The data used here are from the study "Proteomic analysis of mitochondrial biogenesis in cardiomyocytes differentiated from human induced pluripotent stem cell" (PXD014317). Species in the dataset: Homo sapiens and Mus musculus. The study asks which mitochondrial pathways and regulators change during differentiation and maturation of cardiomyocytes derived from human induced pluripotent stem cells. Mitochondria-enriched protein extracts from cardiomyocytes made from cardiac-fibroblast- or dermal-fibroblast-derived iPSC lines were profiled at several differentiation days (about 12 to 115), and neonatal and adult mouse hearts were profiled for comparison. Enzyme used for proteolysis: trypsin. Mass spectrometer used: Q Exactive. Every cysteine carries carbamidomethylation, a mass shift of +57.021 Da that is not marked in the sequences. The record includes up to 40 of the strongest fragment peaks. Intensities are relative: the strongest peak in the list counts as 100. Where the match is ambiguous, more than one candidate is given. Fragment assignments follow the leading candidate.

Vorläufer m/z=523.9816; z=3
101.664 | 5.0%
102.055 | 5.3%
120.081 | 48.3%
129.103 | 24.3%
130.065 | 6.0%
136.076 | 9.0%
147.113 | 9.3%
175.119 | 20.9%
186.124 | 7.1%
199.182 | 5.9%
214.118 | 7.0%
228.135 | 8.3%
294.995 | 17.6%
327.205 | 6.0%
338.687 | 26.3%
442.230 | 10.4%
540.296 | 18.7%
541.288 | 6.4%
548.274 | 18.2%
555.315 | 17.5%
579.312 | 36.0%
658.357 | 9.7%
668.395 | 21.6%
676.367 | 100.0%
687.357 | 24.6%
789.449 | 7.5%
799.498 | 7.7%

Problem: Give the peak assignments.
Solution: 147.113 is y1; 579.312 is y5; 676.367 is y6; 338.687 is y6 2+; 789.449 is y7; 228.135 is b2; 327.205 is b3; 555.315 is b5; 668.395 is b6; 129.103 is y1-H2O; 658.357 is y6-H2O; 186.124 is internal-NV-CO; 214.118 is internal-NV; 442.230 is internal-NVLD; 120.081 is immonium F

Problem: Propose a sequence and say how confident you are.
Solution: INVLDLIIPPSFTK - firm, 99%

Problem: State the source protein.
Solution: Titin (TTN, Q8WZ42, Homo sapiens), residues 5593 to 5606 (shared; other genes: 1).